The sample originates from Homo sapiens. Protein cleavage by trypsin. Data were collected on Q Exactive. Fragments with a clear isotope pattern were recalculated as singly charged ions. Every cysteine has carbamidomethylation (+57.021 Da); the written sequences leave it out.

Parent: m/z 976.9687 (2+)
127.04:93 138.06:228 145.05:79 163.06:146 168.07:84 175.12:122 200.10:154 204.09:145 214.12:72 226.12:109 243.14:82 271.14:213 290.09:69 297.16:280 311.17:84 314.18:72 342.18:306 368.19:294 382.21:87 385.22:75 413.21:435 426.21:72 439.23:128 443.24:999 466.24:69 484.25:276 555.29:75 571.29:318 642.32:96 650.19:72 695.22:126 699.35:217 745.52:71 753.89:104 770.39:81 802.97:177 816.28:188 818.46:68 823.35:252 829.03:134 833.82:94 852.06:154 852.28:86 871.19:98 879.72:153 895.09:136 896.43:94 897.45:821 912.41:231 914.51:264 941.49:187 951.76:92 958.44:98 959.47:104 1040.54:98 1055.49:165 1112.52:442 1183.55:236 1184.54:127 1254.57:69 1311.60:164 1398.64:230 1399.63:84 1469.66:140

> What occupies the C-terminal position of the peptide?
Arginine [R].

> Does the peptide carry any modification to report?
None to report.

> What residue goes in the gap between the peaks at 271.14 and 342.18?
The match is alanine (A): gap 71.04, residue mass 71.04.

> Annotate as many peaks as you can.
175.12 (y1 +R); 443.24 (y5); 571.29 (y7 +GA); 1055.49 (y15); 1112.52 (y16 +G); 1398.64 (y20); 1469.66 (y21 +A); 200.10 (b3 +GAA); 271.14 (b4 +A); 342.18 (b5 +A); 413.21 (b6 +A); 484.25 (b7 +A); 555.29 (b8 +A); 642.32 (b9 +S); 699.35 (b10 +G); 770.39 (b11 +A); 1183.55 (b18); 1254.57 (b19 +A); 1311.60 (b20 +G); 426.21 (y5-NH3); 466.24 (b7-H2O); 243.14 (a4); 314.18 (a5); 385.22 (a6); 214.12 (AAA internal); 226.12 (GAP internal); 297.16 (AGAP internal)

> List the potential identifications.
GAAAAAAASGAAGGGGGGAGAGAPGGGR - 0.99

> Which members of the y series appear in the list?
y1, y5, y7, y15, y16, y20 and y21.

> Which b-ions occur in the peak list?
b3, b4, b5, b6, b7, b8, b9, b10, b11, b18, b19 and b20.